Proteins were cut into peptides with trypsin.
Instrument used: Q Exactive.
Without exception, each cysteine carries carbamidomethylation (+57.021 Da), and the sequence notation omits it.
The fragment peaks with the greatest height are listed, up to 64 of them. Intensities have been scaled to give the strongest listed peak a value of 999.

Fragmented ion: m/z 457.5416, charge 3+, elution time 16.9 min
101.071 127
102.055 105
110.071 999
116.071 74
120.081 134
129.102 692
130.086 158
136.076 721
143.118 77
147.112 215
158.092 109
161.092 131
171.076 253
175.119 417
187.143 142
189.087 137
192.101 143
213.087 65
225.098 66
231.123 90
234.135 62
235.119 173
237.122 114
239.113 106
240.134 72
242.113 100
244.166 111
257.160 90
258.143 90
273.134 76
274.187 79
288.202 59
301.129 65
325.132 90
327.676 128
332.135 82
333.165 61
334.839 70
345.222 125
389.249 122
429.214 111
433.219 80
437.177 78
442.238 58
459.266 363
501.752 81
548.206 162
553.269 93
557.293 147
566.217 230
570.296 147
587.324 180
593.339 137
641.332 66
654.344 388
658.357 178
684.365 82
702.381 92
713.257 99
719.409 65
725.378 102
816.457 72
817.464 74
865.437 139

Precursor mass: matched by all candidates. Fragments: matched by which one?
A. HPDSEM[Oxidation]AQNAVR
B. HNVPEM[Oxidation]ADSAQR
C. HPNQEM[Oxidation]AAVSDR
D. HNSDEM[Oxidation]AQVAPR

Choice A (HPDSEM[Oxidation]AQNAVR). In terms of matched b and y ions, the counts are 10 for A, 2 for B, 3 for C and 1 for D.

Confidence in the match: firm
Fragment annotation:
  175.119 y(1)
  274.187 y(2)
  345.222 y(3)
  459.266 y(4)
  587.324 y(5)
  658.357 y(6)
  235.119 b(2)
  437.177 b(4)
  566.217 b(5)
  713.257 b(6)
  158.092 y(1)-NH3
  257.160 y(2)-NH3
  442.238 y(4)-NH3
  570.296 y(5)-NH3
  641.332 y(6)-NH3
  332.135 b(3)-H2O
  548.206 b(5)-H2O
  101.071 imm(Q)
  102.055 imm(E)
  110.071 imm(H)